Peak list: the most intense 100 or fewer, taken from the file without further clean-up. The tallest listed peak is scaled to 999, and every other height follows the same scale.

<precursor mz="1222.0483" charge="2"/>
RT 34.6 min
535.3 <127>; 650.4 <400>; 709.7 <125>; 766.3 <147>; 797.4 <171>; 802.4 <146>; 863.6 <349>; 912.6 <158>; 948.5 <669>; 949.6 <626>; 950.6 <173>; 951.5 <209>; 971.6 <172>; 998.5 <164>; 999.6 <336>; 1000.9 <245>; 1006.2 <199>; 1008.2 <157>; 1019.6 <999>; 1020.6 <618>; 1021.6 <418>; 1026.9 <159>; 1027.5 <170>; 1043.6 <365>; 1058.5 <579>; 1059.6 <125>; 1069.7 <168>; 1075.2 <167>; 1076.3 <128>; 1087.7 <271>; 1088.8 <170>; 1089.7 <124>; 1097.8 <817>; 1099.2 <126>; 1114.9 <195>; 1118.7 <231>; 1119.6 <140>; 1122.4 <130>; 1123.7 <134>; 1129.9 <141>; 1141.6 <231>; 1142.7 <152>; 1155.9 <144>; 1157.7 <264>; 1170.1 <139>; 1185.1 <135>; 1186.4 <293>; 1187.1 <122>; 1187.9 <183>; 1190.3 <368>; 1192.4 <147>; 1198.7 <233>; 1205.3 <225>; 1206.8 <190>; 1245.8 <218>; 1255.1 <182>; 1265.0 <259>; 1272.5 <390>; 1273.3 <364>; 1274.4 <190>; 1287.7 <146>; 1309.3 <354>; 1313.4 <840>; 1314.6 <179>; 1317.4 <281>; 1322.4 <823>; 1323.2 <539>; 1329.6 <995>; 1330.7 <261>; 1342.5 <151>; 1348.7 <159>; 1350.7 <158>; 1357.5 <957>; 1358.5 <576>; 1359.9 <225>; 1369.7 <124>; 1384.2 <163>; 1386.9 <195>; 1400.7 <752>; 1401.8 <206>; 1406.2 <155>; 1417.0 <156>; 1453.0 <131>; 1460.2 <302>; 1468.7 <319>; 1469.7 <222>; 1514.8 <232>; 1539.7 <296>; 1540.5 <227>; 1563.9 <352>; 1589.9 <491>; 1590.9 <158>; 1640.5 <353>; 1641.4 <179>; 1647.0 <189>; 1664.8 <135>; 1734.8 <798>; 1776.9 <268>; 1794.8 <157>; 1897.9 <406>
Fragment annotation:
| m/z | ion |
|---|---|
| 535.3 | y5 |
| 650.4 | y6 +D |
| 797.4 | y7 +F |
| 1058.5 | y9 +M[+15.9949]N |
| 1157.7 | y10 +V |
| 1272.5 | y11 +D |
| 1329.6 | y12 +G |
| 1400.7 | y13 +A |
| 1563.9 | y14 +Y |
| 1734.8 | y16 +GN |
| 1897.9 | y17 +Y |
| 1006.2 | y18 2+ +L |
| 1087.7 | y19 2+ +Y |
| 1043.6 | b9 |
| 863.6 | b8-NH3 |
| 1514.8 | b14-H2O |
| 1776.9 | b16-NH3 |
| 1059.6 | y9 isotope |
| 1273.3 | y11 isotope |
| 1330.7 | y12 isotope |
| 1401.8 | y13 isotope |
Candidates, best first:
* GVIYLYGNYAGDVM[+15.9949]NFDMGAEK (very strong)
Modifications: oxidation on M14
Formula: C109H159N25O35S2
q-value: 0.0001
Neutral mass: 2442.082 Da
Order not fixed by the main ion series: G1-I3, G7-N8, M14-N15, M18-K22

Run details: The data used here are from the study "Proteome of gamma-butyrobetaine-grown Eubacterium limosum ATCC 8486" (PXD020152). Biological source: Eubacterium limosum. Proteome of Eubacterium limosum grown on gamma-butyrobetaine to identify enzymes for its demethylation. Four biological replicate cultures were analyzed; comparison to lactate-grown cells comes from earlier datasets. Sample details: strain: ATCC 8486; genome: CP019962.1; material: cells; treatment: gamma-butyrobetaine as growth substrate; dose: 50 mM; medium: defined anaerobic low salt medium. Protease used: trypsin. Measured on Orbitrap Fusion. Low-resolution MS/MS; allow 0.5 m/z on fragment masses.